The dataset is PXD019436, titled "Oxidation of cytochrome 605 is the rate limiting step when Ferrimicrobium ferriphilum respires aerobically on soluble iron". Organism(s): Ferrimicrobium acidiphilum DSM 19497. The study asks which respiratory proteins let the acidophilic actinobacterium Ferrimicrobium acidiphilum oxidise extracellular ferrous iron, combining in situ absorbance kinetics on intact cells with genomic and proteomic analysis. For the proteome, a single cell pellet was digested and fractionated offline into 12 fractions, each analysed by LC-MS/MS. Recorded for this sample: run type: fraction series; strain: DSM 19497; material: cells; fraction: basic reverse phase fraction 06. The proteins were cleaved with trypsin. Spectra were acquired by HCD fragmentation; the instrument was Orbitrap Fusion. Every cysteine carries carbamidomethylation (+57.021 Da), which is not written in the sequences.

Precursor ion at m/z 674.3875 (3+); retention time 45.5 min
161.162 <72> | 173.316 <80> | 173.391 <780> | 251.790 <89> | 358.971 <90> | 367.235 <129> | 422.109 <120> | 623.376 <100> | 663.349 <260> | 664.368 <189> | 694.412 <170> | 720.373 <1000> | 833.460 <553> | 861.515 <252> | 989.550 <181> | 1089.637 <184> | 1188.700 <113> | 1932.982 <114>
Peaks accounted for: y8 (720.37), y9 (833.46), y7 (663.35), y15^2 (664.37), b12 (1089.64), y11 (989.55), b7 (694.41), b13 (1188.70), b6 (623.38)
Best candidate: IDPIIAAPVAAGVLGGSMLGAK
How sure: good, 90%
Also possible: none
Modifications: none
Error: +0.8 ppm
Share of listed intensity explained: 61%
Bond coverage: 7 of 21
Organism: Ferrimicrobium acidiphilum
Neutral mass: 2020.141 Da
Termini: one end was not made by the enzyme